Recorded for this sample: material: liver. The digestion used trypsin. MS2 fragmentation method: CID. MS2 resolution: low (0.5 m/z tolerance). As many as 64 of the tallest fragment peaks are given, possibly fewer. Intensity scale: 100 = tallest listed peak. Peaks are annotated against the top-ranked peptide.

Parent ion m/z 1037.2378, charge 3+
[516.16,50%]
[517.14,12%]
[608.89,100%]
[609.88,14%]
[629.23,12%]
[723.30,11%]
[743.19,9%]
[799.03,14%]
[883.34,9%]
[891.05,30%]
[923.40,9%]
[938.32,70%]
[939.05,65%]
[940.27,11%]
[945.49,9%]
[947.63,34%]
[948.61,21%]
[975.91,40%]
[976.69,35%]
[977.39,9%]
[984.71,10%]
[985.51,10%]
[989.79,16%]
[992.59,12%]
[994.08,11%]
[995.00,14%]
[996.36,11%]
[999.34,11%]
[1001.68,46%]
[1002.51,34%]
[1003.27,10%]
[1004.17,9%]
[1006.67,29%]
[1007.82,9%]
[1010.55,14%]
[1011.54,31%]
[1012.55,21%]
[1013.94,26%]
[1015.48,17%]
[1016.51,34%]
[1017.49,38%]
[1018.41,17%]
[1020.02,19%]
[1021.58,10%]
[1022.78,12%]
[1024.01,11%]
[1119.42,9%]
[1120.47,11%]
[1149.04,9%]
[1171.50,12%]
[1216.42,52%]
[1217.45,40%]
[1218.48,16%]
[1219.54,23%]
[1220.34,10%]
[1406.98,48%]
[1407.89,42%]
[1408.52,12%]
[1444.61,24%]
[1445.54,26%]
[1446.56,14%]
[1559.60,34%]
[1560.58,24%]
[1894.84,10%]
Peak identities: 1119.42 (y10+) | 608.89 (y11++ +P) | 1406.98 (y25++) | 938.32 (y25+++) | 975.91 (y26+++ +L) | 1013.94 (y27+++ +I) | 1011.54 (b9+) | 891.05 (b16++) | 947.63 (b17++ +L) | 996.36 (b18++ +P) | 984.71 (y18-H2O++) | 1216.42 (y11+ or b22++) | 1012.55 (b9+ M+1)
Best hit: AILPFDLQIIDEKGNILPPNTEGYIGIR
Match probability: 60%